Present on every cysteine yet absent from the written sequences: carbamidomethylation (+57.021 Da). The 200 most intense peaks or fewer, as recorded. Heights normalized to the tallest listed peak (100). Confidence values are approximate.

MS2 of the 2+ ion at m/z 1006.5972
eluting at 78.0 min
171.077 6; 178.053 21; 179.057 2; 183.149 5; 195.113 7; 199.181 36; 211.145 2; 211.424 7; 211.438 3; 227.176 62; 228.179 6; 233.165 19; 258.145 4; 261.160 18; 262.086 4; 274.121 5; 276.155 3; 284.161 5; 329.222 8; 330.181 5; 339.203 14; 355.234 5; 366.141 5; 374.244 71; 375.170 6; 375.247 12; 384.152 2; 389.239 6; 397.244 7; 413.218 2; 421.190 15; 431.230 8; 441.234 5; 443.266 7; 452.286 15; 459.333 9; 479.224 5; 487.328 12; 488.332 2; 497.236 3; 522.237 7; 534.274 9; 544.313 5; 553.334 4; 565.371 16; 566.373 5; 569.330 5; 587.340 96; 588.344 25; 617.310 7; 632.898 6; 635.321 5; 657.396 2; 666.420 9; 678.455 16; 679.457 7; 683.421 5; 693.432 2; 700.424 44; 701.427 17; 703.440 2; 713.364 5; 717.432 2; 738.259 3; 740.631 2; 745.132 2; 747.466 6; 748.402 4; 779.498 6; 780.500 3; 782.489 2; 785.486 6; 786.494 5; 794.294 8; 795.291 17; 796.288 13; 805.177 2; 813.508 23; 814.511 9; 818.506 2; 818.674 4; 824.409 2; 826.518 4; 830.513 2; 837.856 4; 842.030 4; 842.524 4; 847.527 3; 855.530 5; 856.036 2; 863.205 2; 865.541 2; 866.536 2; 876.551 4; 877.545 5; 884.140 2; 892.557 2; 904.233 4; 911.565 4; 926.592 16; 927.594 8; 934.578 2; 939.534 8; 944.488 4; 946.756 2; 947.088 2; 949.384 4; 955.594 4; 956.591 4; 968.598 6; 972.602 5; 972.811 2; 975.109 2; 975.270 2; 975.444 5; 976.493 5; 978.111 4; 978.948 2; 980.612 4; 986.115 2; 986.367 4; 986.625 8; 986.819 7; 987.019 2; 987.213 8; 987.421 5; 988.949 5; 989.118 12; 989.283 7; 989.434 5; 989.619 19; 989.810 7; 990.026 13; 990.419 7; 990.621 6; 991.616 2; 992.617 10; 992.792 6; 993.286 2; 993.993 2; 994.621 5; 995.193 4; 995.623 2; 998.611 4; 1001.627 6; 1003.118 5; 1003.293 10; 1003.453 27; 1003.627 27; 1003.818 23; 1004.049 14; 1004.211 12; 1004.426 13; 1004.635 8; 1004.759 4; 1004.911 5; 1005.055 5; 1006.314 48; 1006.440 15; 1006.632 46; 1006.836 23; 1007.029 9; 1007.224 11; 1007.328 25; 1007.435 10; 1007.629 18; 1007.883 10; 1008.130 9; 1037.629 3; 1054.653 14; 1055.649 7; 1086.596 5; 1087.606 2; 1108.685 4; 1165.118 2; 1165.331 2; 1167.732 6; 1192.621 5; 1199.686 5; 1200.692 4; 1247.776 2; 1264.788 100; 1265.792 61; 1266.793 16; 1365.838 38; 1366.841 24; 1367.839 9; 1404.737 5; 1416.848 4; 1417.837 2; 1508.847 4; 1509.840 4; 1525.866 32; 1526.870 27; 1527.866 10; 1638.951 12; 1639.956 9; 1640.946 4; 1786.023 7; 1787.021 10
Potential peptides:
1. IIFLCTPIQLILPTLEK (high)
Modifications: only the fixed ones
Elemental formula: C96H162N20O24S
Cleavages seen: 13 of 16
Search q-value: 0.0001
From protein: Prephenate dehydrogenase (tyrA, P73906)
Organism: Synechocystis sp.
Order taken from the database: P13-T14, E16-K17
Peak annotations: y2 (276.155), y3 (389.239), y5 (587.340), y6 (700.424), y7 (813.508), y8 (926.592), y9 (1054.653), y10 (1167.732), y11 (1264.788), y11(2+) (632.898), y12 (1365.838), y12(2+) (683.421), y13 (1525.866), y14 (1638.951), y15 (1786.023), b2 (227.176), b3 (374.244), b4 (487.328), b6 (748.402), b9 (1086.596), b10 (1199.686), y2-H2O (258.145), y5-H2O (569.330), y9-NH3 (1037.629), y13-NH3 (1508.847), a2 (199.181), a4 (459.333), PI-CO internal (183.149), PI internal (211.145), IF-CO internal (233.165), IF internal (261.160), CT internal (262.086), LC internal (274.121), PIQ internal (339.203), IQL internal (355.234), LCT internal (375.170), FLC internal (421.190), PTLE internal (441.234), PIQL internal (452.286), FLCT internal (522.237), IFLC internal (534.274), PIQLI internal (565.371), PIQLIL internal (678.455), b2 M+1 (228.179), b3 M+1 (375.247), b4 M+1 (488.332), PIQLI internal M+1 (566.373), y5 M+1 (588.344), PIQLIL internal M+1 (679.457), y6 M+1 (701.427), y7 M+1 (814.511), y8 M+1 (927.594), y9 M+1 (1055.649), b9 M+1 (1087.606), b10 M+1 (1200.692), y11 M+1 (1265.792), y11 M+2 (1266.793), y12 M+1 (1366.841), y12 M+2 (1367.839), y13-NH3 M+1 (1509.840), y13 M+1 (1526.870), y13 M+2 (1527.866), y14 M+1 (1639.956), y14 M+2 (1640.946), y15 M+1 (1787.021)

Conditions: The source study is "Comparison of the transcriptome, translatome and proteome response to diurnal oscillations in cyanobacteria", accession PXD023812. In terms of species, the sample is from Synechocystis sp. PCC 6803 substr. GT-I. Recorded for this sample: strain: PCC 6803 substrain GT-I; material: cells; medium: BG-11; setting: turbidostat photobioreactor, artificial day-night light regime, 7% CO2. Protein digestion was performed with trypsin. Mass spectrometer: Q Exactive HF. Fragmentation method: HCD.